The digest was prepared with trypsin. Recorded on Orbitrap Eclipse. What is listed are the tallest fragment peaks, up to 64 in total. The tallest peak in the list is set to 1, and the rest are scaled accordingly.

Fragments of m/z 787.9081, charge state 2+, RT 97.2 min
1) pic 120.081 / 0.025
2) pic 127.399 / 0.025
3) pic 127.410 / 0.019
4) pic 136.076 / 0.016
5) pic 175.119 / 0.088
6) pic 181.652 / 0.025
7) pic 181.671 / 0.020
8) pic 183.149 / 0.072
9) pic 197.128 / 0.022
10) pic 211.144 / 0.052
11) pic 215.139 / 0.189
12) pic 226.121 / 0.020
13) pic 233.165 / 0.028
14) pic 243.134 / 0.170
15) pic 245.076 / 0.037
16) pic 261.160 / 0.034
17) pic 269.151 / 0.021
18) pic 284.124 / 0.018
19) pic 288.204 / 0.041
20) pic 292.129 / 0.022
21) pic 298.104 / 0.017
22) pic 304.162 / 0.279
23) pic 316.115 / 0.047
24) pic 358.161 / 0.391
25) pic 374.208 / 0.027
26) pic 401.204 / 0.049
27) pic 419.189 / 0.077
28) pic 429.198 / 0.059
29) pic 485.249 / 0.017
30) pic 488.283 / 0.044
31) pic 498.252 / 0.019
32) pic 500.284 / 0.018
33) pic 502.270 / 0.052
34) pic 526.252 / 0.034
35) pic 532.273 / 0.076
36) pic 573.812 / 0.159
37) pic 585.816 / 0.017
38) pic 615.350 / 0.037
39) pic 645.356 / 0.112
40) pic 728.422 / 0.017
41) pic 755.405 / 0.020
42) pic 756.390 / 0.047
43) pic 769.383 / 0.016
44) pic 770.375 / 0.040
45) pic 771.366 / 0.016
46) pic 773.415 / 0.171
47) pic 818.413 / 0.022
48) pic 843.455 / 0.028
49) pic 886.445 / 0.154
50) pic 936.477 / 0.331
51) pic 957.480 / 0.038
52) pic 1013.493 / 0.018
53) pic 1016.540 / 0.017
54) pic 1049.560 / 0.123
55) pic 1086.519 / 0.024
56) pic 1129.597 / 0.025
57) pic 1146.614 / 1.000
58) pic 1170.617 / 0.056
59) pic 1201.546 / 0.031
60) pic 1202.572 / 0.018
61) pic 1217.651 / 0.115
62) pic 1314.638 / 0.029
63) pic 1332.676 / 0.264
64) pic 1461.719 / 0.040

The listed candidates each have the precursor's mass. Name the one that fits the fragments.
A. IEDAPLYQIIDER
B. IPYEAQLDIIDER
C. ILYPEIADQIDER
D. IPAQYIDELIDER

Selected: A, IEDAPLYQIIDER. b and y ion matches: 17 for A, 8 for B, 5 for C and 7 for D.

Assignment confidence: 0.99
Peak annotations:
y1 +R	175.12
y2 +E	304.16
y3 +D	419.19
y4 +I	532.27
y5 +I	645.36
y6 +Q	773.42
y7 +Y	936.48
y8 +L	1049.56
y9 +P	1146.61
y9^2	573.81
y10 +A	1217.65
y11 +D	1332.68
y12 +E	1461.72
b2 +IE	243.13
b3 +D	358.16
b4 +A	429.20
b5 +P	526.25
y6-H2O	755.41
y6-NH3	756.39
y9-NH3	1129.60
a2	215.14
a4	401.20
internal PL-CO	183.15
internal PL	211.14
internal ED	245.08
internal DAP	284.12
internal YQ	292.13
internal EDA-H2O	298.10
internal EDA	316.12
internal PLY	374.21
internal PLYQ	502.27
internal PLYQI	615.35
imm Y	136.08